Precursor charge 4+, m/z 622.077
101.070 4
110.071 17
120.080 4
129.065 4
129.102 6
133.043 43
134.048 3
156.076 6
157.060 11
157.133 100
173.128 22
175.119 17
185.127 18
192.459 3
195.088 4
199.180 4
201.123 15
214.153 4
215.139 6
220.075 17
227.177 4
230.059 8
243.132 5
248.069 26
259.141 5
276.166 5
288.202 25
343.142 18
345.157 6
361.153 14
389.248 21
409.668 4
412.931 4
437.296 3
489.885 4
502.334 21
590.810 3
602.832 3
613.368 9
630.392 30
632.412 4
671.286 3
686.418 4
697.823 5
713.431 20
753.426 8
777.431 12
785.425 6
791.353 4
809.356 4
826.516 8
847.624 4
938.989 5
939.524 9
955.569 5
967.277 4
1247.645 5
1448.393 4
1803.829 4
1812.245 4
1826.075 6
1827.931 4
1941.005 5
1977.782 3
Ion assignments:
mz,ion
157.133,a2
133.043,imm C(cam)
630.392,y5
248.069,int(C(cam)S)
173.128,int(SI-28)
502.334,y4
389.248,y3
713.431,y6-64
343.142,int(LC(cam)S-18)
185.127,b2
175.119,y1
110.071,imm H
220.075,int(C(cam)S-28)
201.123,int(SI)
361.153,int(LC(cam)S)
777.431,y6
613.368,y5-17
753.426,y13-64(2+)
826.516,y7-64
230.059,int(C(cam)S-18)
785.425,y13(2+)
345.157,b3
215.139,int(LT)
276.166,y2
243.132,int(LE)
1941.005,y16
1247.645,y10
259.141,y2-17
1827.931,y15
101.070,imm Q
195.088,int(HG)
Plausible peptides:
- ALC(cam)SILEEHGKDLEIM(ox)QILTR, firm, 99%
PTMs: carbamidomethylation on C3 and oxidation on M16; Elemental formula: C106H181N29O35S2; Calculated mass: 2484.2716 Da; Bonds covered: 12 of 20

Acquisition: Sample origin: Homo sapiens. Enzyme: trypsin. Precursors were fragmented using HCD; instrument: LTQ Orbitrap Velos.